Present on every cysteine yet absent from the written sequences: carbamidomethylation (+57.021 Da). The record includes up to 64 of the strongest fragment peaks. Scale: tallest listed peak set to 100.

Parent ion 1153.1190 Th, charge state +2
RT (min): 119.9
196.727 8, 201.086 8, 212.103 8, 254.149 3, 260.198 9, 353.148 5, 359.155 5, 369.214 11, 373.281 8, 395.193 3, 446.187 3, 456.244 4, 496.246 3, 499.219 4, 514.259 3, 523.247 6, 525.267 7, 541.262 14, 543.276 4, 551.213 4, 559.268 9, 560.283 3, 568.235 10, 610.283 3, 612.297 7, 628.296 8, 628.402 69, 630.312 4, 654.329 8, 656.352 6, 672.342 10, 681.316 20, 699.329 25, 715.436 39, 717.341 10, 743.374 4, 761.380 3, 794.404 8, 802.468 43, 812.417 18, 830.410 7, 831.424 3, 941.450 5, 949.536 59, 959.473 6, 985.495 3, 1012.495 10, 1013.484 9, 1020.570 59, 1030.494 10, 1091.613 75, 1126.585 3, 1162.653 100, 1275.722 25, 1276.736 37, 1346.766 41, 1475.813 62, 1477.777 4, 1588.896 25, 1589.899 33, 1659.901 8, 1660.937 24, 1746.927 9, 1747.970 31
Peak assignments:
- 201.086: internal AE
- 212.103: b3-H2O
- 260.198: y2
- 359.155: b4
- 369.214: internal PSAL
- 373.281: y3
- 446.187: b5
- 541.262: b6-H2O
- 559.268: b6
- 628.296: b7-H2O
- 628.402: y6
- 699.329: b8-H2O
- 715.436: y7
- 717.341: b8
- 802.468: y8
- 812.417: b9-H2O
- 941.450: b10-H2O
- 949.536: y9
- 959.473: b10
- 1012.495: b11-H2O
- 1020.570: y10
- 1030.494: b11
- 1091.613: y11
- 1162.653: y12
- 1275.722: y13
- 1276.736: y13 13C
- 1346.766: y14
- 1475.813: y15
- 1588.896: y16
- 1589.899: y16 13C
Rank 1: GTAESLSAIEAIAAAFSSPSALLK (confidence 0.99)
Formula: C102H169N25O35; Monoisotopic mass: 2304.2213 Da; Precursor mass error: +0.9 ppm; Matched intensity: 77%; From protein: Deoxyhypusine hydroxylase (LIA1, A0A8S9A426); Position in protein: 38-61

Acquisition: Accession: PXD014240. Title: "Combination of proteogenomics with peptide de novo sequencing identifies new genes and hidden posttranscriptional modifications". Organism(s): Sordaria macrospora. The proteins were cleaved with trypsin.